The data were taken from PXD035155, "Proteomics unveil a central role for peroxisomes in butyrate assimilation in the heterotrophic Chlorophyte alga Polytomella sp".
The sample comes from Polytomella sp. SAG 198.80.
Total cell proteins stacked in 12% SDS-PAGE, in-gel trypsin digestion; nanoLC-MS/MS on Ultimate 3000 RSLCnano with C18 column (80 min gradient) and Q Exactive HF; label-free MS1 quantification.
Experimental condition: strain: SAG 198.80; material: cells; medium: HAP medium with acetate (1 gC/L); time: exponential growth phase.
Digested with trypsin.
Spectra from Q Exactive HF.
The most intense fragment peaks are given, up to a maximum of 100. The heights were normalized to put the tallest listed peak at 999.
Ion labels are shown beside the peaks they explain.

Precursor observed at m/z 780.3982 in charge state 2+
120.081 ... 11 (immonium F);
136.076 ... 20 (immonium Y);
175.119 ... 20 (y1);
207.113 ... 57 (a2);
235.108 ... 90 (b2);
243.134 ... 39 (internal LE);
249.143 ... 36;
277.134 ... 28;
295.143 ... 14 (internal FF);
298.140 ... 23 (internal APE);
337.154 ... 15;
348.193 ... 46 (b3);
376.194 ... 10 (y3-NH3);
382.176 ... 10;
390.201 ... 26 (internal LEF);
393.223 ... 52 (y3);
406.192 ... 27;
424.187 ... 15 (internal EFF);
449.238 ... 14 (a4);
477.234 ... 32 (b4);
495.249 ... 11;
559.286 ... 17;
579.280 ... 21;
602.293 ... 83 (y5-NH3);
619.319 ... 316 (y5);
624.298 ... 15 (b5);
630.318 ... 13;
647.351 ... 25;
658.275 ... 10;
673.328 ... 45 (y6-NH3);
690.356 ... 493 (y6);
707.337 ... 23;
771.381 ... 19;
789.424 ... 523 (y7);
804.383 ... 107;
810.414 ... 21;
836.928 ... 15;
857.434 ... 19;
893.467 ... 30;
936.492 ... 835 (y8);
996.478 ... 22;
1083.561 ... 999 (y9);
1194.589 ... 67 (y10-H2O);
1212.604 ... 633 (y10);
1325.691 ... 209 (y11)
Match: AYLEFFVAPEAFR (confidence 99%)
Modified residues: none
Formula: C77H106N16O19
Theoretical neutral mass: 1558.7820 Da
Mass error: -0.1 ppm
Cleavages seen: 9 of 12
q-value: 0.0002
Residues the ladder does not order: A1-Y2, P9-E10, A11-F12